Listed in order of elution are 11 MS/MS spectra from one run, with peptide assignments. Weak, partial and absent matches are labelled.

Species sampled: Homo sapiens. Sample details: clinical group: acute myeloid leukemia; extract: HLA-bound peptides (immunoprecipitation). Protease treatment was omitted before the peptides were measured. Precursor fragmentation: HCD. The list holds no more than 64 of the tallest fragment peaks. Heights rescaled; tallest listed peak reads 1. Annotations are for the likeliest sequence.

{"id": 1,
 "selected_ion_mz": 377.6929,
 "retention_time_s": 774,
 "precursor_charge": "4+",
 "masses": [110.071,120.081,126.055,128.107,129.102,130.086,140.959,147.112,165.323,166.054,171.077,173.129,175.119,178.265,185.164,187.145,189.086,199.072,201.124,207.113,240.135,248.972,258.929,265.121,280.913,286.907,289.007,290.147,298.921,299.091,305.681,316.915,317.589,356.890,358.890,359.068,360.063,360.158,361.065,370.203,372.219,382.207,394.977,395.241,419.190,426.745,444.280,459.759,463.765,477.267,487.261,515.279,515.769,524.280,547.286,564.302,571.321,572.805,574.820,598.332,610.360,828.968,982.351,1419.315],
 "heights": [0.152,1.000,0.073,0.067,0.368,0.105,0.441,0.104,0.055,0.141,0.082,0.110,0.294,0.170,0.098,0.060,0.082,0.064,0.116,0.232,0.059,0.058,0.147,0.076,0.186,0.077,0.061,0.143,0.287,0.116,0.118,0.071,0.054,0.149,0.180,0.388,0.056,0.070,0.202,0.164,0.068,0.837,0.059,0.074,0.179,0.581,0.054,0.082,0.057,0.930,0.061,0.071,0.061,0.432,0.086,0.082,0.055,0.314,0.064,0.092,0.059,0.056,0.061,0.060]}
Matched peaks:
- Imm-F, 120.081
- y1, 175.119
- a2, 189.086
- b2-H2O, 199.072
- y9++++, 286.907
- y2, 290.147
- y9+++, 382.207
- y3, 419.190
- y7++, 459.759
- y8-H2O++, 515.279
- y8-NH3++, 515.769
- y8++, 524.280
- y4, 547.286
- y9-NH3++, 564.302
- y9++, 572.805
- PERSK internal, 598.332
Call: ESFPERSKKEDR
Match confidence: 0.98
Also possible: n/a
Matched intensity: 36% | Cleavages seen: 7 of 11 | Species: Homo sapiens | Measured neutral mass: 1506.742 Da

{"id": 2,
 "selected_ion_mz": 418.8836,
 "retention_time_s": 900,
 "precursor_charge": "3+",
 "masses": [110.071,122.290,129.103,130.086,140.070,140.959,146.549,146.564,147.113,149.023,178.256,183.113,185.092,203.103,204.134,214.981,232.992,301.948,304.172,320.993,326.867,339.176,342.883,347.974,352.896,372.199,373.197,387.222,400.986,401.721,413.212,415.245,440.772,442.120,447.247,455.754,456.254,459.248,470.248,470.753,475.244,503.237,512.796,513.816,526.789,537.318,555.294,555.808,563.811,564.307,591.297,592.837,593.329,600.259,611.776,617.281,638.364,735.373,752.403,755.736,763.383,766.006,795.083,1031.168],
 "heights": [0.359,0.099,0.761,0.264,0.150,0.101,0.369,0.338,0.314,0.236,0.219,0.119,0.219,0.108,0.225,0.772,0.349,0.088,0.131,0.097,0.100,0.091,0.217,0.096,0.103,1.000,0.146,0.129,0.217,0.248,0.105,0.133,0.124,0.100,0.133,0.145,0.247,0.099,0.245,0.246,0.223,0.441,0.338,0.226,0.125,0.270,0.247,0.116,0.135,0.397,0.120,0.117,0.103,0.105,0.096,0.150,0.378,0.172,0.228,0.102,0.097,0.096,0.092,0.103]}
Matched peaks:
- y1-H2O, 129.103
- y1-NH3, 130.086
- y1, 147.113
- b4, 372.199
- prec-NH3+++, 413.212
- a5, 475.244
- b5, 503.237
- y4, 537.318
- b6-NH3, 600.259
- b6, 617.281
- y5, 638.364
- y6-NH3, 735.373
- y6, 752.403
Call: RSAGMNTARYK
Match confidence: 0.95
Also possible: n/a
Matched intensity: 32% | Cleavages seen: 5 of 10 | Species: Homo sapiens | Measured neutral mass: 1253.629 Da

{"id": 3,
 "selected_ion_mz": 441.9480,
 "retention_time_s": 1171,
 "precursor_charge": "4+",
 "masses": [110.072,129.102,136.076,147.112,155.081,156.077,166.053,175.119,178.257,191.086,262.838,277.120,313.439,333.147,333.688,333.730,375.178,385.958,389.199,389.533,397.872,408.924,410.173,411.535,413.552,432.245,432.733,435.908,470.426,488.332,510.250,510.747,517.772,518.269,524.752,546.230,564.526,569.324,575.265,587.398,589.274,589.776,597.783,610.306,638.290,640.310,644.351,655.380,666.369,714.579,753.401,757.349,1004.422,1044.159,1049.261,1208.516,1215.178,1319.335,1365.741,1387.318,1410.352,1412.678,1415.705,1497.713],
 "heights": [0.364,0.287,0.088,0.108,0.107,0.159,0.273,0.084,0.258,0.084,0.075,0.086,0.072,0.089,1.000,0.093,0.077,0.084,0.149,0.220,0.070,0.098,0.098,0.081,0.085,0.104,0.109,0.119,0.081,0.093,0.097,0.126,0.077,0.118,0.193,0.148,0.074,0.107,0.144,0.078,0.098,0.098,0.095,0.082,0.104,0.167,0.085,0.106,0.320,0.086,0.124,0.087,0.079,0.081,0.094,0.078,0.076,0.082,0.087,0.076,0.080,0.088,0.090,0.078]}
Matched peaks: nothing assigned
Call: unknown
Measured neutral mass: 1763.763 Da

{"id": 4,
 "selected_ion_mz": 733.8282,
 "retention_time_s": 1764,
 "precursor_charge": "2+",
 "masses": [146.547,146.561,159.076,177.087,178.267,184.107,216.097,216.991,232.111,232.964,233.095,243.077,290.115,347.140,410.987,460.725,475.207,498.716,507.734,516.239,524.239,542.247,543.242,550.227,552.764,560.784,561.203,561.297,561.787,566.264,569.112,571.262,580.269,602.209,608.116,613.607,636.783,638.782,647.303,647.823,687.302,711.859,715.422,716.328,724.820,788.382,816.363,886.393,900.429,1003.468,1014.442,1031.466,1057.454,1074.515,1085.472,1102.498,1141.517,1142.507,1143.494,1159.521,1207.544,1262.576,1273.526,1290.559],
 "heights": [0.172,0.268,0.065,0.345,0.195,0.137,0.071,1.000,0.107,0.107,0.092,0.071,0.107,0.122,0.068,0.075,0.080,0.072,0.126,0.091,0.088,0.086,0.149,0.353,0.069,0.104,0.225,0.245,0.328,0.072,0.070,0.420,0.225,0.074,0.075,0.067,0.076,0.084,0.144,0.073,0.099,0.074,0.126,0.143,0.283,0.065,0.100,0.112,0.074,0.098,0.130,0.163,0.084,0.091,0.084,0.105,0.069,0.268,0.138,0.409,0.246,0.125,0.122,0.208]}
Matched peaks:
- y2-H2O, 159.076
- y2, 177.087
- TN internal, 216.097
- a2, 232.111
- MT internal, 233.095
- b2-NH3, 243.077
- y3-H2O, 290.115
- y4-H2O, 347.140
- b10-NH3++, 507.734
- b10++, 516.239
- b11-NH3++, 543.242
- b12-H2O++, 571.262
- b12++, 580.269
- b13-H2O++, 636.783
- b14-H2O++, 687.302
- prec-H2O++, 724.820
- a8, 788.382
- b8, 816.363
- b9-NH3, 886.393
- a10, 1003.468
- b10-NH3, 1014.442
- b10, 1031.466
- b11-NH3, 1085.472
- b11, 1102.498
- b12-H2O, 1141.517
- b12-NH3, 1142.507
- b12, 1159.521
- y13, 1207.544
- a13, 1262.576
- b13-NH3, 1273.526
- b13, 1290.559
Call: QMGTNRGASQAGMTG
Match confidence: 0.90
Also possible: n/a
Matched intensity: 48% | Cleavages seen: 6 of 14 | Species: Homo sapiens | Measured neutral mass: 1465.642 Da

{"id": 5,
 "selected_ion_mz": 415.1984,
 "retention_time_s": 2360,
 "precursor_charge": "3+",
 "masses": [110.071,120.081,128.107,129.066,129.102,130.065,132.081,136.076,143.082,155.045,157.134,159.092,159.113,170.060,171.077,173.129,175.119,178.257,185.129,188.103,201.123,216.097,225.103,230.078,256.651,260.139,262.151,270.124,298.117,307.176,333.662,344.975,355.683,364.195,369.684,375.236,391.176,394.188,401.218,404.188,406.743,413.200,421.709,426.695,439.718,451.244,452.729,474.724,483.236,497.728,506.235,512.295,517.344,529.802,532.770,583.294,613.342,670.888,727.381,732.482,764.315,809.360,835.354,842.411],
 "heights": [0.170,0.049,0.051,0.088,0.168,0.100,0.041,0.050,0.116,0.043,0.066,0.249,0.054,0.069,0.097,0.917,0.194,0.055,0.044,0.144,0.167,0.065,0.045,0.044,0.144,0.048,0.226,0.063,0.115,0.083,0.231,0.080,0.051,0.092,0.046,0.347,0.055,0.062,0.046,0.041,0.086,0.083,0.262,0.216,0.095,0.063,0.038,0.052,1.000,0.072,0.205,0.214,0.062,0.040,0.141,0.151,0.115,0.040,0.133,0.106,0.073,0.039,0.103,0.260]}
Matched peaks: nothing assigned
Call: no confident match
Measured neutral mass: 1242.573 Da

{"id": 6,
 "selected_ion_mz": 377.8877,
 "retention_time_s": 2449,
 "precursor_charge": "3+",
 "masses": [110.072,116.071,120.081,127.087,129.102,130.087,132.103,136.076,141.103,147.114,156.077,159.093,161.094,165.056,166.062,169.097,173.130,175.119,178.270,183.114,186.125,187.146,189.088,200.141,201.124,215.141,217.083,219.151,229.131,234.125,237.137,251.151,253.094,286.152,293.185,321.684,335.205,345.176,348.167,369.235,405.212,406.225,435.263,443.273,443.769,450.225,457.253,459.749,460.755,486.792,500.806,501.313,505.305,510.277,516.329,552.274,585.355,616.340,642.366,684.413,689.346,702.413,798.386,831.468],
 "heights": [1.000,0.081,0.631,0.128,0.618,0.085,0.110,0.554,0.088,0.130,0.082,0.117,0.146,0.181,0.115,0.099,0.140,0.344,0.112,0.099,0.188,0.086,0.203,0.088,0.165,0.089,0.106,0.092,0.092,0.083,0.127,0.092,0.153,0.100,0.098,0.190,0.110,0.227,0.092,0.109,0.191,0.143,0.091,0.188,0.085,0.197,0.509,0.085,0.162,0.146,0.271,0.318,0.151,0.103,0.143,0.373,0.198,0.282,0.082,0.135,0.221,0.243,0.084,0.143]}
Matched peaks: nothing assigned
Call: no confident match
Measured neutral mass: 1130.641 Da

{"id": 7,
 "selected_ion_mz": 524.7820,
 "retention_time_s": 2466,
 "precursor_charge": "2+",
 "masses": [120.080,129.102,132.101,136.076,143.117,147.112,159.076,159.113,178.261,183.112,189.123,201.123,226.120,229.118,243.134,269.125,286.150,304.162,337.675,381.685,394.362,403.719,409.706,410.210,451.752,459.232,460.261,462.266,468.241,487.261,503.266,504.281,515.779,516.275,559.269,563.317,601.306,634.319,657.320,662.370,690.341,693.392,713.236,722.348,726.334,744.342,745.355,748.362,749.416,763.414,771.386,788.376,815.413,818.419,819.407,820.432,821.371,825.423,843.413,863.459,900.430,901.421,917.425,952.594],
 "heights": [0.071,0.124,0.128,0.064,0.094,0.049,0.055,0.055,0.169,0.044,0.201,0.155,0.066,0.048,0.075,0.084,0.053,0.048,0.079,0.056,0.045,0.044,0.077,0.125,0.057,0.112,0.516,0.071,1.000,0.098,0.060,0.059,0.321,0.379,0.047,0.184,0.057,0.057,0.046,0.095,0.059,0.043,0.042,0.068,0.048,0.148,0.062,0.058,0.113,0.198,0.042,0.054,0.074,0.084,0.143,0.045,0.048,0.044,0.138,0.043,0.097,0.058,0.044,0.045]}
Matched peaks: nothing assigned
Call: unassigned
Measured neutral mass: 1047.549 Da

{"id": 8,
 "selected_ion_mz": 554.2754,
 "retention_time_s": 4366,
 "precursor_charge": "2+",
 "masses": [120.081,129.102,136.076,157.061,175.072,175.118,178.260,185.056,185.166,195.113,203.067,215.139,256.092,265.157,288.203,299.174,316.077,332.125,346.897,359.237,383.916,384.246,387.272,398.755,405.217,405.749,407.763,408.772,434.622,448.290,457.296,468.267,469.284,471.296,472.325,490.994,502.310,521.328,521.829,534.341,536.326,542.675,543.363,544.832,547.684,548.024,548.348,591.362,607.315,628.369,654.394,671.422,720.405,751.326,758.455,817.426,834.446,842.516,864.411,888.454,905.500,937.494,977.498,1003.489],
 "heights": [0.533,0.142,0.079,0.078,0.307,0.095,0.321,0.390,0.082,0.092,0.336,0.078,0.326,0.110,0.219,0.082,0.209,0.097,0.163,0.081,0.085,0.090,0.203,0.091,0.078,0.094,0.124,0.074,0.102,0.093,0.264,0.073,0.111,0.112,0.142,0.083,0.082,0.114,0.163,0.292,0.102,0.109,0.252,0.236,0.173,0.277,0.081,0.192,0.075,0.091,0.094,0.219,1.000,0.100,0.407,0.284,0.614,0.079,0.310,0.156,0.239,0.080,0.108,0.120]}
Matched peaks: nothing assigned
Call: not identified
Measured neutral mass: 1106.536 Da

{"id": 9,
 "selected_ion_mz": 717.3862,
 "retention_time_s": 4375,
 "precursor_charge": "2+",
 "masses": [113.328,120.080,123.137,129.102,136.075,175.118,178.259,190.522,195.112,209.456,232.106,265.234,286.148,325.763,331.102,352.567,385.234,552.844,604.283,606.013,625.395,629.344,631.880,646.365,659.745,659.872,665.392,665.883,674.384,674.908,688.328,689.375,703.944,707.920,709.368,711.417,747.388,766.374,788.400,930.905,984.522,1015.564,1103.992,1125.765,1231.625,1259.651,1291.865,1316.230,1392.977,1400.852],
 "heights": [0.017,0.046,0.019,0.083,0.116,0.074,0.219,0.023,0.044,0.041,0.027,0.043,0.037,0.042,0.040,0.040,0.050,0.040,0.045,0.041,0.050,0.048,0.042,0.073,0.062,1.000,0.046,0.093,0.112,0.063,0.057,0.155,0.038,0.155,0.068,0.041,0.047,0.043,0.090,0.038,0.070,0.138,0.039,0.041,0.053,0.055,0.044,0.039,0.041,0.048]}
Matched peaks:
- Imm-F, 120.080
- y1, 175.118
- y2-NH3, 286.148
- b5, 604.283
- y5-NH3, 629.344
- y5, 646.365
- y11++, 659.872
- b7, 788.400
- b9, 984.522
- y9, 1015.564
- b11, 1259.651
Call: DFRGQLAPVFQR
Match confidence: 0.95
Also possible: n/a
Matched intensity: 42% | Cleavages seen: 6 of 11 | Species: Homo sapiens | Measured neutral mass: 1432.758 Da

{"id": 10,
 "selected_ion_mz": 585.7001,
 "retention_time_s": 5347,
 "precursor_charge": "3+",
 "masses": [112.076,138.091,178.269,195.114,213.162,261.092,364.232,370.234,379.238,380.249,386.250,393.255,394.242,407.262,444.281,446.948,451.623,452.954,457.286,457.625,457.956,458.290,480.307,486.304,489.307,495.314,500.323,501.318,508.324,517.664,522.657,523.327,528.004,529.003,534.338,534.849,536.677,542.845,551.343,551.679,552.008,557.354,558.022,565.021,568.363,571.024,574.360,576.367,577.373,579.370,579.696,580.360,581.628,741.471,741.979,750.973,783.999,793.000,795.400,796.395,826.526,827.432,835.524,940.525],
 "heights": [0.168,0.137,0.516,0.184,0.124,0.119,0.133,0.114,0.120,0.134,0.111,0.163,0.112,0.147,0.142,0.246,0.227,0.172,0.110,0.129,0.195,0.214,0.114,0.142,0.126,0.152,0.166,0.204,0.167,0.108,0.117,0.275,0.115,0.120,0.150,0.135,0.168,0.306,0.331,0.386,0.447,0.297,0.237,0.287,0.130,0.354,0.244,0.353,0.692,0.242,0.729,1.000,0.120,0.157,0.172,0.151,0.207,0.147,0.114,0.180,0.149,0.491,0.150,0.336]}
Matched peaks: nothing assigned
Call: none found
Measured neutral mass: 1754.078 Da

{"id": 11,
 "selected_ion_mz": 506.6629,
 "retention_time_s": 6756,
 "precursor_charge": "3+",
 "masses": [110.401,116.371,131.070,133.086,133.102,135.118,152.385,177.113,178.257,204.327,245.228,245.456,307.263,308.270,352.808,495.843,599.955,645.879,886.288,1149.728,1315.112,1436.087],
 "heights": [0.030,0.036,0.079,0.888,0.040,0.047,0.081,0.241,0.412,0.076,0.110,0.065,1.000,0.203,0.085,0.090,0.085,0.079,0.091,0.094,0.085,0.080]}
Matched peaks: nothing assigned
Call: unassigned
Measured neutral mass: 1516.967 Da